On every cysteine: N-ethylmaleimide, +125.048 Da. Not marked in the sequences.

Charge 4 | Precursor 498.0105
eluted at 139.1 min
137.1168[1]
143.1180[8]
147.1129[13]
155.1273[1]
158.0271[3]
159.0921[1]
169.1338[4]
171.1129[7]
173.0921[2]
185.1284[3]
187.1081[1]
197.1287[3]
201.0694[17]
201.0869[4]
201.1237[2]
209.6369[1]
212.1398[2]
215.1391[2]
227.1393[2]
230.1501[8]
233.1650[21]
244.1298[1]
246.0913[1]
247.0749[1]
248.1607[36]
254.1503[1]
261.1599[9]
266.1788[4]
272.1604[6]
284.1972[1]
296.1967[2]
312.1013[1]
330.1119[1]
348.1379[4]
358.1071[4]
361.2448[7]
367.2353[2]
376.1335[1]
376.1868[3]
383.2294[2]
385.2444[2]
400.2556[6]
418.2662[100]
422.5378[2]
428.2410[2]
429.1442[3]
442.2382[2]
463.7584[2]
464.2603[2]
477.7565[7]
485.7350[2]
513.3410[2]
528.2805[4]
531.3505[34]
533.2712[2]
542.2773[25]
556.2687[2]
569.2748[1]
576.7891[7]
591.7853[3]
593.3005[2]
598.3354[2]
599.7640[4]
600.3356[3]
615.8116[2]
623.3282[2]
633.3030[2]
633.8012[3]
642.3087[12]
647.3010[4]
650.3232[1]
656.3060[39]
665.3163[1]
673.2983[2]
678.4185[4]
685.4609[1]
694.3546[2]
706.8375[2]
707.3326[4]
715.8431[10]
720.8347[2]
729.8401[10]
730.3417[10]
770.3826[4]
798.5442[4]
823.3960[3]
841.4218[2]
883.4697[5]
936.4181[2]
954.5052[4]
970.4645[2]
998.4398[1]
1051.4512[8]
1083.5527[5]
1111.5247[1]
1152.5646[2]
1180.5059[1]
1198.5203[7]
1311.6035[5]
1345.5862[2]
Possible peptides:
#1 LFDKHELAECFLGLTK [99%]
Modified residues: only the fixed ones
Calculated mass: 1988.0077 Da
Bond coverage: 12 of 15
Taxon: Drosophila melanogaster
Measured neutral mass: 1988.013 Da
Order not fixed by the main ion series: L1-F2, K4-E6
Assigned peaks: 147.1129 y1 | 248.1607 y2 | 361.2448 y3 | 418.2662 y4 | 209.6369 y4^2+ | 531.3505 y5 | 266.1788 y5^2+ | 678.4185 y6 | 261.1599 b2 | 376.1868 b3 | 770.3826 b6 | 883.4697 b7 | 442.2382 b7^2+ | 954.5052 b8 | 477.7565 b8^2+ | 1083.5527 b9 | 542.2773 b9^2+ | 1311.6035 b10 | 656.3060 b10^2+ | 729.8401 b11^2+ | 230.1501 y2-18 | 400.2556 y4-18 | 201.1237 y4-17^2+ | 513.3410 y5-18 | 244.1298 b4-17^2+ | 623.3282 b5-18 | 533.2712 b9-18^2+ | 647.3010 b10-18^2+ | 720.8347 b11-18^2+ | 233.1650 a2 | 143.1180 int LG-28 | 171.1129 int LG | 173.0921 int AE-28 | 185.1284 int LA | 197.1287 int LT-18 | 201.0869 int AE | 215.1391 int LT | 254.1503 int GLT-18 | 272.1604 int GLT | 284.1972 int LGL | 330.1119 int EC-28 | 348.1379 int CF-28 | 358.1071 int EC | 376.1335 int CF | 385.2444 int LGLT | 429.1442 int AEC | 730.3417 b11^2+ iso1

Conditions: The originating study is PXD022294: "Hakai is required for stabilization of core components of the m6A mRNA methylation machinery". In terms of species, the sample is from Drosophila melanogaster. Protein digestion was performed with trypsin. Spectra were acquired by HCD fragmentation; the instrument was Q Exactive Plus.